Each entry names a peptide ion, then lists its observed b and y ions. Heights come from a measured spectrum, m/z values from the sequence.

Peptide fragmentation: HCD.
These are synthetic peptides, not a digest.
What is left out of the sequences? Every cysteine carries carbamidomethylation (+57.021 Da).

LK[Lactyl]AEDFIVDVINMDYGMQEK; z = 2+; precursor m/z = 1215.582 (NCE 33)
147.11 | 65 [y1]
314.21 | 100 [b2]
385.24 | 37 [b3]
514.29 | 35 [b4]
755.34 | 80 [y6]
870.37 | 61 [y7]
889.47 | 42 [b7]
1115.45 | 98 [y9]
1228.53 | 51 [y10]
1541.70 | 65 [y13]

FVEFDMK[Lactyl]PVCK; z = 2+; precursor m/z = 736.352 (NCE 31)
147.11 | 24 [y1]
247.14 | 100 [b2]
307.14 | 3 [y2]
376.19 | 33 [b3]
406.21 | 4 [y3]
485.22 | 39 [b7^2]
548.76 | 5 [y8^2]
638.28 | 4 [b5]
969.44 | 22 [b7]
1066.49 | 1 [b8]
1225.56 | 1 [y9]
1325.59 | 1 [b10]

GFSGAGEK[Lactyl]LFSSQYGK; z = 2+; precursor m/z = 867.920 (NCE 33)
147.11 | 17 [y1]
204.13 | 36 [y2]
205.10 | 26 [b2]
292.13 | 15 [b3]
349.15 | 9 [b4]
367.20 | 49 [y3]
420.19 | 7 [b5]
477.21 | 4 [b6]
495.26 | 20 [y4]
582.29 | 38 [y5]
606.25 | 4 [b7]
669.32 | 81 [y6]
806.37 | 5 [b8]
816.39 | 100 [y7]
929.47 | 66 [y8]
1129.59 | 55 [y9]
1240.58 | 4 [b12]
1258.63 | 19 [y10]
1315.65 | 59 [y11]
1386.69 | 15 [y12]
1443.71 | 10 [y13]
1530.74 | 8 [y14]

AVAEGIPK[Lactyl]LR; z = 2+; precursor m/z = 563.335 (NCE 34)
171.11 | 2 [b2]
175.12 | 38 [y1]
242.15 | 7 [b3]
288.20 | 9 [y2]
371.19 | 10 [b4]
585.37 | 71 [y4]
638.35 | 5 [b7]
838.47 | 4 [b8]
955.56 | 100 [y8]

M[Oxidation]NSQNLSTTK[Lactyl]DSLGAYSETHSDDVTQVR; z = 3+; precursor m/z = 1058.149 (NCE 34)
175.12 | 100 [y1]
262.09 | 89 [b2]
503.29 | 42 [y4]
602.36 | 84 [y5]
919.45 | 69 [y8]
932.94 | 58 [y17^2]
1056.51 | 69 [y9]
1235.07 | 54 [y22^2]
1373.63 | 49 [y12]
1536.69 | 44 [y13]

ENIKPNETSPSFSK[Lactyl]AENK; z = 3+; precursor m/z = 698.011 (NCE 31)
131.08 | 4 [y2^2]
147.11 | 22 [y1]
243.14 | 6 [b4^2]
244.09 | 18 [b2]
261.16 | 31 [y2]
357.18 | 11 [b3]
374.70 | 5 [y6^2]
390.20 | 20 [y3]
413.21 | 15 [b7^2]
448.23 | 5 [y7^2]
461.24 | 25 [y4]
463.73 | 2 [b8^2]
485.27 | 3 [b4]
507.25 | 11 [b9^2]
540.27 | 100 [y9^2]
555.77 | 1 [b10^2]
582.32 | 17 [b5]
583.79 | 3 [y10^2]
599.29 | 10 [b11^2]
661.35 | 25 [y5]
696.37 | 7 [b6]
748.38 | 33 [y6]
825.41 | 10 [b7]
895.45 | 38 [y7]
926.46 | 8 [b8]
973.46 | 1 [b17^2]
982.48 | 21 [y8]
1013.49 | 8 [b9]
1079.54 | 79 [y9]
1110.54 | 1 [b10]
1166.57 | 6 [y10]
1197.57 | 2 [b11]
1267.62 | 2 [y11]